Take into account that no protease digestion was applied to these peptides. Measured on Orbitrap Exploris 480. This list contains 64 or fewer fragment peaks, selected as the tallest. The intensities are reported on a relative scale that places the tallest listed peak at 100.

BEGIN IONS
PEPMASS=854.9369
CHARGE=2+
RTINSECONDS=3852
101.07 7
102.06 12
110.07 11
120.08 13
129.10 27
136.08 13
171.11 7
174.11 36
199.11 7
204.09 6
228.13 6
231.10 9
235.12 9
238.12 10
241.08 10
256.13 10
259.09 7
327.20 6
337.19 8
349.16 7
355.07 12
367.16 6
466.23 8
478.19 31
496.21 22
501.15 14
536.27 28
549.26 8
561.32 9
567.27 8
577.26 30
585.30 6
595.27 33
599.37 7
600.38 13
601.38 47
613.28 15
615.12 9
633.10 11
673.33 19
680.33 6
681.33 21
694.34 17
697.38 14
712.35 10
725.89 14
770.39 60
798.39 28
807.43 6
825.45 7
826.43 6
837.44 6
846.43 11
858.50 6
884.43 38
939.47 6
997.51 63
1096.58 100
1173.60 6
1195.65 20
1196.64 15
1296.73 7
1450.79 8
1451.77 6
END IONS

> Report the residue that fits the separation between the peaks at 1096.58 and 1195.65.
The spacing comes out at 99.07. That corresponds to valine (V), residue mass 99.07.

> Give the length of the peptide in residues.
It contains 16 residues.

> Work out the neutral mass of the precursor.
With 1.00728 as the proton mass, (m/z − 1.00728) × 2 = 1707.859 Da.

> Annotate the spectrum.
102.06 a1, 110.07 imm H, 136.08 imm Y, 171.11 LG internal, 199.11 PT internal, 228.13 LN internal, 231.10 a2, 235.12 PH internal, 238.12 GPT-H2O internal, 241.08 b2-H2O, 256.13 GPT internal, 259.09 b2, 327.20 VLN internal, 496.21 b5-H2O, 536.27 y5, 595.27 b6-H2O, 613.28 b6, 673.33 y6, 694.34 b7-H2O, 697.38 y13++, 712.35 b7, 725.89 y14++, 770.39 y7, 807.43 b8-H2O, 825.45 b8, 846.43 parent-NH3++, 884.43 y8, 939.47 b9, 997.51 y9, 1096.58 y10, 1173.60 b11, 1195.65 y11, 1450.79 y14

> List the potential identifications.
EEGPTVVLNPHPSLGY
Certainty: 99%

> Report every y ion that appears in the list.
y5, y6, y7, y8, y9, y10, y11, y13 and y14.

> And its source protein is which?
Chromogranin-A (CHGA, P10645), residues 247 to 262.

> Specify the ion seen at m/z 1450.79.
m/z 1450.79 corresponds to y14, i.e. the last 14 residues (GPTVVLNPHPSLGY), charge 1+.

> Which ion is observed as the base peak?
Peak m/z 1096.58 -> y10: the last 10 residues (VLNPHPSLGY), charge 1+.